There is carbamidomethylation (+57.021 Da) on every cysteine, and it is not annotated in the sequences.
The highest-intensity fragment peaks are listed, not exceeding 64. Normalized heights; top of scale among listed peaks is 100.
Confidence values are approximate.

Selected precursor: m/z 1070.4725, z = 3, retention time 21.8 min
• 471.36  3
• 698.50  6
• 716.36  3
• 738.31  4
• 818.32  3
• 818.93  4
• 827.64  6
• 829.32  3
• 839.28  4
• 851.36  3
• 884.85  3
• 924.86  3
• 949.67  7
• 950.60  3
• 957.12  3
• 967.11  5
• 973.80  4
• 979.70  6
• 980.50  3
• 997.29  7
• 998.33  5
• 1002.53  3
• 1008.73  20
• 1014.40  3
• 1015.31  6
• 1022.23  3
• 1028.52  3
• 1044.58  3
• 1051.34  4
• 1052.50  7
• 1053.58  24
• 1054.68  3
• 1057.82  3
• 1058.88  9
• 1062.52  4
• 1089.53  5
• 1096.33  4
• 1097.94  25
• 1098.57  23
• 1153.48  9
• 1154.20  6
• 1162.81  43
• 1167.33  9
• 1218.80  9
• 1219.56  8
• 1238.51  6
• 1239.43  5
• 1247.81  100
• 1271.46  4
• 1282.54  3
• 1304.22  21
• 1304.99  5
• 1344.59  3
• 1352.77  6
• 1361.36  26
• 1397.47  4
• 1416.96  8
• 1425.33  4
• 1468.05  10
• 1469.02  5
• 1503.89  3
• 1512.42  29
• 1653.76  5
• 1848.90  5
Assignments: {"716.36": "b7", "738.31": "y6", "827.64": "y14(2+)", "839.28": "y7", "884.85": "y15(2+)", "1008.73": "y27(3+)", "1015.31": "b10", "1022.23": "b19(2+)", "1053.58": "y18-18(2+)", "1062.52": "y18(2+)", "1096.33": "y9", "1097.94": "y19(2+)", "1153.48": "y20-18(2+)", "1162.81": "y20(2+)", "1167.33": "y10", "1218.80": "y21(2+)", "1247.81": "y22(2+)", "1282.54": "y11", "1304.22": "y23(2+)", "1344.59": "b25(2+)", "1361.36": "y24(2+)", "1397.47": "y12", "1425.33": "y25(2+)", "1468.05": "b27(2+)", "1512.42": "y27(2+)", "1653.76": "y14"}
Candidate: SVSSQNLGLEAPEEDQKDDAEQTSEMDEK
How sure: near certain, 99%
PTMs: none | Formula: C128H205N35O59S | Theoretical neutral mass: 3208.3838 Da | Intensity explained: 66% | Cleavages seen: 19 of 28 | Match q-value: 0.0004 | Source protein: Chaperone protein HtpG (htpG, A0A1F2PP15) | Taxon: Acetobacterium wieringae | Neutral mass: 3208.396 Da

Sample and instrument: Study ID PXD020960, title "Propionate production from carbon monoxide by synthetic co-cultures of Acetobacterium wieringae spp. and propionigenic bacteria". Species listed for the study: Acetobacterium wieringae and Anaerotignum neopropionicum DSM 3847. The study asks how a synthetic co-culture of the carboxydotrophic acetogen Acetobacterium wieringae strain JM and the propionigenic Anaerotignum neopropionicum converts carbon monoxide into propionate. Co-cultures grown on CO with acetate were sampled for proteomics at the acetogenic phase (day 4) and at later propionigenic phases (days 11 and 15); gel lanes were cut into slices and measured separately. Sample conditions: strain: Acetobacterium wieringae strain JM + Anaerotignum neopropionicum DSM 3847; material: cell pellet; treatment: carbon monoxide with 20 mM acetate; medium: basal medium with 1 mM formate, 0.1 g/L yeast extract, 20 mM acetate, CO/N2/CO2 (50:30:20) headspace; time: day 4; extract: SDS lysate, in-gel trypsin digest; fraction: gel slice 2. Proteins were cut into peptides with trypsin. Instrument: LTQ Orbitrap (fragmentation by CID). Fragments were measured at unit resolution, so match them within 0.5 m/z.